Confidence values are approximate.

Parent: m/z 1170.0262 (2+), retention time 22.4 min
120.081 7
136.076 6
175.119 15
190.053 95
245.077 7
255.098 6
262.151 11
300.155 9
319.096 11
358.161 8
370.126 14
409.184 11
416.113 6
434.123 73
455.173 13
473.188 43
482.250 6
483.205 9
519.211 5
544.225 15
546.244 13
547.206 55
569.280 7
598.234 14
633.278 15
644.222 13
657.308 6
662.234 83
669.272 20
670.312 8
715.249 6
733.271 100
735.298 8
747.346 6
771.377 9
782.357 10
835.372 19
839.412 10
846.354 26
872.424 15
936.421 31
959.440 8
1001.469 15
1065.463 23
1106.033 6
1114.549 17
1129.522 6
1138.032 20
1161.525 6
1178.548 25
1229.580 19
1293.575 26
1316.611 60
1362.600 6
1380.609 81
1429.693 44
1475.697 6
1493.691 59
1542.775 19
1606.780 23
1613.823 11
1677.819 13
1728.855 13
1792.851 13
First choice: [Acetyl]-M[Oxidation]EDLDALLSDLETTTSHM[Oxidation]SR
Estimated confidence: almost certain, 99%
Modifications: acetylation on the N-terminus, oxidation on M1 and oxidation on M18
Formula: C94H155N25O40S2
Calculated monoisotopic mass: 2338.0305 Da
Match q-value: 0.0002
Matched peaks: 175.119: y1; 262.151: y2; 409.184: y3; 546.244: y4; 633.278: y5; 835.372: y7; 936.421: y8; 1065.463: y9; 1178.548: y10; 1293.575: y11; 1380.609: y12; 1493.691: y13; 747.346: y13++; 1606.780: y14; 1677.819: y15; 839.412: y15++; 1792.851: y16; 190.053: b1; 319.096: b2; 434.123: b3; 547.206: b4; 662.234: b5; 733.271: b6; 846.354: b7; 959.440: b8; 482.250: y4-CH4SO; 569.280: y5-CH4SO; 771.377: y7-CH4SO; 872.424: y8-CH4SO; 1001.469: y9-CH4SO; 1114.549: y10-CH4SO; 1229.580: y11-CH4SO; 1316.611: y12-CH4SO; 1362.600: y12-H2O; 1429.693: y13-CH4SO; 1542.775: y14-CH4SO; 1613.823: y15-CH4SO; 255.098: b2-CH4SO; 370.126: b3-CH4SO; 416.113: b3-H2O; 483.205: b4-CH4SO; 598.234: b5-CH4SO; 644.222: b5-H2O; 669.272: b6-CH4SO; 782.357: b7-CH4SO; 519.211: a4; 245.077: internal ED; 300.155: internal LDA; 358.161: internal EDL; 473.188: internal EDLD

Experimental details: The sample: strain: H9c2. Digest: trypsin. Precursor fragmentation: HCD.